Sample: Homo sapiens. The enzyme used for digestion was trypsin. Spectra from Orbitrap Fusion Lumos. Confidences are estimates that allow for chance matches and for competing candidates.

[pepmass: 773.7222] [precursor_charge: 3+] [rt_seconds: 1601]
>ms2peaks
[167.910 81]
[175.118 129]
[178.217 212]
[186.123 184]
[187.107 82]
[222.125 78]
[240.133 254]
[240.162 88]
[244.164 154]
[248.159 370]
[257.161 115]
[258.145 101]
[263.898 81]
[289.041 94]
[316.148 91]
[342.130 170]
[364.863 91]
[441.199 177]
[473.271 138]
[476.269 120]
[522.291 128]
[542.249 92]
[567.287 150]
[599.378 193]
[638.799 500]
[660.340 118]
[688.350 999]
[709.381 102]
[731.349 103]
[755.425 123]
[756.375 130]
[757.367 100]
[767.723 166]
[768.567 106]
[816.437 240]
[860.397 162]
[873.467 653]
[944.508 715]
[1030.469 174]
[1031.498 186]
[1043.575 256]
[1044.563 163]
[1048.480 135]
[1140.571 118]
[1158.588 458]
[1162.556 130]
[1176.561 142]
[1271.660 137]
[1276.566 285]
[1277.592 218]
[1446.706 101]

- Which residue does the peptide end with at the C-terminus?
  Lysine (K).

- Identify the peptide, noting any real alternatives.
  KESKEEETSIDVAGKPN(+0.98)EVTK (secure)

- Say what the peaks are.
  248.159 -> y_2, 476.269 -> y_4, 688.350 -> y_6, 816.437 -> y_7, 873.467 -> y_8, 944.508 -> y_9, 1043.575 -> y_10, 522.291 -> y_10²⁺, 1158.588 -> y_11, 1271.660 -> y_12, 1031.498 -> y_19²⁺, 258.145 -> b_2, 473.271 -> b_4, 731.349 -> b_6, 860.397 -> b_7, 1048.480 -> b_9, 1276.566 -> b_11, 638.799 -> b_11²⁺, 1446.706 -> b_13, 1140.571 -> y_11-H2O, 240.133 -> b_2-H2O, 1030.469 -> b_9-H2O, 767.723 -> prec-H2O³⁺, 186.123 -> int GK, 257.161 -> int AGK, 316.148 -> int SID, 342.130 -> int PN(+0.98)E, 441.199 -> int PN(+0.98)EV

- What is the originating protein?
  Monocarboxylate transporter 1 (SLC16A1, P53985), residues 459 to 479.

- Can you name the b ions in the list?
  b2, b4, b6, b7, b9, b11 and b13.

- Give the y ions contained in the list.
  y2, y4, y6, y7, y8, y9, y10, y11, y12 and y19.